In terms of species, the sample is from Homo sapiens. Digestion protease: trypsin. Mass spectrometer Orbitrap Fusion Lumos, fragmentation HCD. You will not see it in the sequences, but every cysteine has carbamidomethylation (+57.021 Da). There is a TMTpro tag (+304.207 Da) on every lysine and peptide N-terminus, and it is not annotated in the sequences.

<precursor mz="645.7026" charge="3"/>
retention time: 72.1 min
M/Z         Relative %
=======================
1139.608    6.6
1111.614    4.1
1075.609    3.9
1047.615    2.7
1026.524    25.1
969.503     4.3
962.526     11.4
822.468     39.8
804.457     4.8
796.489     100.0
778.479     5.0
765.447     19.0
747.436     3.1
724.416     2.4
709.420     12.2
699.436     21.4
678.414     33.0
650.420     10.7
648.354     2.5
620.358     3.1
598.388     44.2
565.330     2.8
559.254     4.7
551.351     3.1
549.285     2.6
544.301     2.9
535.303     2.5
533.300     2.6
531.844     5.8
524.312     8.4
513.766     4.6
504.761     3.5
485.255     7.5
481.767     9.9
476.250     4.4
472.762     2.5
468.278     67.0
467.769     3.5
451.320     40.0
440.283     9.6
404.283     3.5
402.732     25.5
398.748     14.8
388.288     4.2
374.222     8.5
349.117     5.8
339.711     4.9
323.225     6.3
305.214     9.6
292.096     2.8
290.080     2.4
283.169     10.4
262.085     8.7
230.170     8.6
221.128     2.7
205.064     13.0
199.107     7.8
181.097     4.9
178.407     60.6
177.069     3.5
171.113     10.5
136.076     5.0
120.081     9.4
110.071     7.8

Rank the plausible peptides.
YPLSGM[+15.9949]GLPTFK
Chance of being right: 0.99

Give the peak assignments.
120.08 immonium F | 136.08 immonium Y | 171.11 internal GL | 177.07 internal GM[+15.9949]-CO | 181.10 internal PT-H2O | 199.11 internal PT | 205.06 internal GM[+15.9949] | 262.09 internal GM[+15.9949]G | 292.10 internal SGM[+15.9949] | 305.21 tag ion | 349.12 internal SGM[+15.9949]G | 398.75 y4²⁺ | 440.28 a1 | 451.32 y1 | 468.28 b1 | 559.25 internal PLSGM[+15.9949]G | 565.33 b2 | 598.39 y2 | 650.42 a3 | 678.41 b3 | 699.44 y3 | 747.44 b4-H2O | 765.45 b4 | 778.48 y4-H2O | 796.49 y4 | 804.46 b5-H2O | 822.47 b5 | 962.53 b7-CH4SO | 969.50 b6 | 1026.52 b7 | 1075.61 b8-CH4SO | 1111.61 a8 | 1139.61 b8

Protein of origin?
Alkyldihydroxyacetonephosphate synthase, peroxisomal (AGPS, O00116), residues 118 to 129.

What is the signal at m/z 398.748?
What appears at m/z 398.748 is y4²⁺, namely the last 4 residues (PTFK), charge 2+.

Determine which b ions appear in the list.
b1, b2, b3, b4, b5, b6, b7 and b8.

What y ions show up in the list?
y1, y2, y3 and y4.